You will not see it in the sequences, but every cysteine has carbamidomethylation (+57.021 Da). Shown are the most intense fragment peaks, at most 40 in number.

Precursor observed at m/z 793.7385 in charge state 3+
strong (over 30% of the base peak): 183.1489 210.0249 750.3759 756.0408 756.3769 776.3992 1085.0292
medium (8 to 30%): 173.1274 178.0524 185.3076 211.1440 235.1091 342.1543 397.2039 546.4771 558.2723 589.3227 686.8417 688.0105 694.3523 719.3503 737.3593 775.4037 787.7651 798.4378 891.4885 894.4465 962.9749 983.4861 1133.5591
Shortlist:
* IPPFSLESNKDEKTPPSGLHW: 0.90
Chemical formula: C109H163N27O33 | Monoisotopic mass: 2378.1907 Da | Precursor error: +1.3 ppm | Bond coverage: 6 of 20 | Observed mass: 2378.194 Da
Ion assignments: a2 (183.15), b2 (211.14), y2 (342.15), y7^2 (397.20), y20^3 (756.04), y20^3 iso1 (756.38), y7-H2O (775.40), y8 (894.45), b18^2 (962.97), y19^2 (1085.03), y20^2 (1133.56)

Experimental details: Organisms in this study: Homo sapiens and Mus musculus. Digestion was done with trypsin. Note that the instrument was Q Exactive.